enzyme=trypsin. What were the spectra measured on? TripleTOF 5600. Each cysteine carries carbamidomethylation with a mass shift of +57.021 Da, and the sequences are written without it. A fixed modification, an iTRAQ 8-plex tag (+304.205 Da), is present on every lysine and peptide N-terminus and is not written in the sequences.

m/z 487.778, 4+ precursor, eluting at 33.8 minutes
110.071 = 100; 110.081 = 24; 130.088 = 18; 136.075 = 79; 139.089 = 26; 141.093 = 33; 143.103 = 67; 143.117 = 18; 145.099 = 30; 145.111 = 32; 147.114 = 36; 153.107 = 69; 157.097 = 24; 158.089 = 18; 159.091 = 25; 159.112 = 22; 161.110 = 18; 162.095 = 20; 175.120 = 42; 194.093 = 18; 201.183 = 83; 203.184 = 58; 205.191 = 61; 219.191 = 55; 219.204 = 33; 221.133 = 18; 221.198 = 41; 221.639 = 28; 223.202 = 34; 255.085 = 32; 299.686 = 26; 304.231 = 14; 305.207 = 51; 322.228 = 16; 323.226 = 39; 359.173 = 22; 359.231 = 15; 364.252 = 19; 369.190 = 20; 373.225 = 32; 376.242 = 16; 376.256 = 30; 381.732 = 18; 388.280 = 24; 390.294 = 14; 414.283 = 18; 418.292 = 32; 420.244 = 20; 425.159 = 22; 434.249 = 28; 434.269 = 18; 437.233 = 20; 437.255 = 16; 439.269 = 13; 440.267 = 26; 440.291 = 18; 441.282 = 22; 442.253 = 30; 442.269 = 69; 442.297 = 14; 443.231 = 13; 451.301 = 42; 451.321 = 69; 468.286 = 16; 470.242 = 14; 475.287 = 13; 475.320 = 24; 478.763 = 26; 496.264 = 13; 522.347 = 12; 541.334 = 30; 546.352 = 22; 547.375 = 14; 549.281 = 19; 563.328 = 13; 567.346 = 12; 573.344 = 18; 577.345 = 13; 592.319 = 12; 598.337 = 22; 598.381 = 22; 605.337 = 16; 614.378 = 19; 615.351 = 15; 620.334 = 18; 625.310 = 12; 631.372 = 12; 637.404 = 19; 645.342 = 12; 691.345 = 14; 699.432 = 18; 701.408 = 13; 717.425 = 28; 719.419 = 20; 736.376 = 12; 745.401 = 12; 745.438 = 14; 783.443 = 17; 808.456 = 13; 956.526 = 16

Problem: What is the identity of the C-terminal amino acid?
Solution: K (lysine).

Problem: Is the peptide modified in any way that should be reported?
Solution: No, nothing to report.

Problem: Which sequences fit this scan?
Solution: HVGFQTFQTFK
Estimated probability: 0.99

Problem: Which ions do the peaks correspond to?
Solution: 110.071 = immonium H; 221.639 = b1^2; 299.686 = b3^2; 373.225 = b4^2; 414.283 = a1; 437.255 = b5^2; 442.269 = b1; 451.321 = y1; 478.763 = b6-H2O^2; 541.334 = b2; 598.381 = y2; 699.432 = y3; 745.401 = y10-NH3^2; 745.438 = b4; 956.526 = b6-H2O

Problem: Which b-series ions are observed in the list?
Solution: b1, b2, b3, b4 and b5.

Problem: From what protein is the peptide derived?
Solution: Integrin subunit alpha 2b (ITGA2B, A0ABI7ZM89), residues 158 to 168.

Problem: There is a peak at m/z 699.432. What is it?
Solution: That's y3 at m/z 699.432, in other words the last 3 residues (TFK), charge 1+.

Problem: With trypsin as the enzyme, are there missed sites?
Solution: No missed sites.